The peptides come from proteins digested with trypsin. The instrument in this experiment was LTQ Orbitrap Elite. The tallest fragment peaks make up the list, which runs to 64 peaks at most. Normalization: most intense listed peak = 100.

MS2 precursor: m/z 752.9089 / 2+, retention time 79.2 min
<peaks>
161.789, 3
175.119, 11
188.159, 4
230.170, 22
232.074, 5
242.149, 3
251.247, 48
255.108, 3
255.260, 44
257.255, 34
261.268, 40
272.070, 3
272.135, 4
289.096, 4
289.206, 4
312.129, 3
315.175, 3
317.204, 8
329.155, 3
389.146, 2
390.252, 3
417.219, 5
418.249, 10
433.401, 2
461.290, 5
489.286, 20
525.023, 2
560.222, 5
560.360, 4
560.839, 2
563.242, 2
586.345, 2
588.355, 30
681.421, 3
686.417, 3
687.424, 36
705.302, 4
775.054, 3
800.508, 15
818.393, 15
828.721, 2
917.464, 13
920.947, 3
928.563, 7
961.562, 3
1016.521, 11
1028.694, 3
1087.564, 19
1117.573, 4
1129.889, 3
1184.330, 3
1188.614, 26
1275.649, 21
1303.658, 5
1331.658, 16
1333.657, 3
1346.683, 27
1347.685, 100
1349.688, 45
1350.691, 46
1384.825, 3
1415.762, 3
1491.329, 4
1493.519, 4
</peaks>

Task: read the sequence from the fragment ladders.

Precursor m/z = 752.9089, charge = 2+, neutral mass = 1503.803 Da.

Beginning at water plus a proton (19.018), read the y ions from the C-terminus:
y1 175.119: +156.101 = R
y? 417.219: +242.100 = maybe N + Q; order not shown
y? 705.302: +288.083 = maybe C(+57.02) + Q; order not shown
y? 818.393: +113.091 = L/I
y? 917.464: +99.071 = V
y? 1016.521: +99.057 = V
y? 1087.564: +71.043 = A
y? 1188.614: +101.050 = T
Gap between the last y ion and the whole peptide (MH+): 316.20 = S with the terminal +229.16

From the N-terminus, the b series, with one proton (1.007) as its origin:
b1 317.204: +316.197 = S with the terminal +229.16
b2 418.249: +101.045 = T
b3 489.286: +71.037 = A
b4 588.355: +99.069 = V
b5 687.424: +99.069 = V
b6 800.508: +113.084 = L/I
b7 928.563: +128.055 = Q

From b 928.563, y 417.219 and the neutral mass: 160.04 = C(+57.02)

From these steps alone: (+229.16)-STAVVLQC(+57.02)<gap 242.100>R. L is written for L/I.

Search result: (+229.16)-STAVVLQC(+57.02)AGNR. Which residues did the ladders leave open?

Gap 242.100 -> AGN (242.102)
The peptide's calculated mass is 1503.803 Da.

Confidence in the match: almost certain
Identified fragments: {"175.119": "y1", "230.170": "intact tag", "272.135": "y2-NH3", "289.096": "int(C(+57.02)AG)", "289.206": "a1", "317.204": "b1", "329.155": "y3-NH3", "390.252": "a2", "417.219": "y4", "418.249": "b2", "461.290": "a3", "489.286": "b3", "560.222": "y5-NH3", "560.360": "a4", "588.355": "b4", "687.424": "b5", "705.302": "y6", "800.508": "b6", "818.393": "y7", "917.464": "y8", "928.563": "b7", "1016.521": "y9", "1087.564": "y10", "1188.614": "y11"}